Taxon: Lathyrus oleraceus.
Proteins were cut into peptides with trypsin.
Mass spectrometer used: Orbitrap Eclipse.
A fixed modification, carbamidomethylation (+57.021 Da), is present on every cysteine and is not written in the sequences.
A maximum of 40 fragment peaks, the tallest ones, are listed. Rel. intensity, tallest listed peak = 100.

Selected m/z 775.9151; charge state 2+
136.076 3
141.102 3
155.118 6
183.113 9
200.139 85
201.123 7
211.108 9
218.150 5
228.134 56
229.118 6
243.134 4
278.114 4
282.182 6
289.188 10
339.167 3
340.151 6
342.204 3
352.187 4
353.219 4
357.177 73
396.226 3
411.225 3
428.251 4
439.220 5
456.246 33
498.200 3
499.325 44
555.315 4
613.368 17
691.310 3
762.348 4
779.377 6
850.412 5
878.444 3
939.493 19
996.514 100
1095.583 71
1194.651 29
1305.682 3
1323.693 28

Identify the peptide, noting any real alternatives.
NIEVVGYYNPIAAK
ID confidence: 0.99

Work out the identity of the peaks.
218.150 y2
289.188 y3
499.325 y5
613.368 y6
939.493 y8
996.514 y9
1095.583 y10
1194.651 y11
1323.693 y12
228.134 b2
357.177 b3
456.246 b4
555.315 b5
201.123 y2-NH3
1305.682 y12-H2O
211.108 b2-NH3
339.167 b3-H2O
340.151 b3-NH3
439.220 b4-NH3
200.139 a2
428.251 a4
229.118 int(EV)
243.134 int(IE)
278.114 int(YN)
282.182 int(PIA)
342.204 int(IEV)
353.219 int(PIAA)
396.226 int(NPIA)
498.200 int(GYYN)
136.076 Imm-Y

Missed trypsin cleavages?
None.

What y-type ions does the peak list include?
y2, y3, y5, y6, y8, y9, y10, y11 and y12.

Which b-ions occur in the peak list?
b2, b3, b4 and b5.

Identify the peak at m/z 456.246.
m/z 456.246 is labelled b4, which refers to the first 4 residues (NIEV), charge 1+.